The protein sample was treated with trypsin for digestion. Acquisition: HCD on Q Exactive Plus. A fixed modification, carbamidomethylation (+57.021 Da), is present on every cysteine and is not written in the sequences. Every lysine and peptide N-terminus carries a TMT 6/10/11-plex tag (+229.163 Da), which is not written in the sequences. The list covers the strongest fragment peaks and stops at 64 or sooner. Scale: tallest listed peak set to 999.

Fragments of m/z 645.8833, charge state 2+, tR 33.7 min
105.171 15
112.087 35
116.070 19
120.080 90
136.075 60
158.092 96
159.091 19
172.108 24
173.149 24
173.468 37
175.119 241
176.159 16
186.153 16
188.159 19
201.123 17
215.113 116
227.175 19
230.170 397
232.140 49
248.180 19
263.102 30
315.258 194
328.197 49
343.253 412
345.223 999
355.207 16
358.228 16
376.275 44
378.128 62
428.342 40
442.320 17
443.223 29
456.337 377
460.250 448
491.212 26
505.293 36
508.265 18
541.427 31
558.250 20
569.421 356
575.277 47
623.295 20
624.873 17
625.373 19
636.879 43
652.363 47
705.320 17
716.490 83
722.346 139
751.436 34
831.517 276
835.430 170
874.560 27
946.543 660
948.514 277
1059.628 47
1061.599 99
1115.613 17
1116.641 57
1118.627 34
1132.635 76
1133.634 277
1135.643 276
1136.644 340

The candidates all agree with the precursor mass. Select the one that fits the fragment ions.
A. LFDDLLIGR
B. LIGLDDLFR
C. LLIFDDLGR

Answer C: LLIFDDLGR. b and y ions that find a matching peak: 8 for A, 6 for B and 16 for C.

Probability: 0.99
Peaks accounted for: 112.087 (imm(R-NH3)), 120.080 (imm(F)), 158.092 (y1-NH3), 175.119 (y1), 215.113 (y2-NH3), 227.175 (LI internal), 230.170 (cleaved tag), 232.140 (y2), 263.102 (FD internal), 315.258 (a1), 328.197 (y3-NH3), 343.253 (b1), 345.223 (y3), 378.128 (FDD internal), 428.342 (a2), 443.223 (y4-NH3), 456.337 (b2), 460.250 (y4), 491.212 (IFDD internal), 541.427 (a3), 558.250 (y5-NH3), 569.421 (b3), 575.277 (y5), 636.879 (p-H2O++), 705.320 (y6-NH3), 716.490 (b4), 722.346 (y6), 831.517 (b5), 835.430 (y7), 946.543 (b6), 948.514 (y8), 1059.628 (b7), 1116.641 (b8)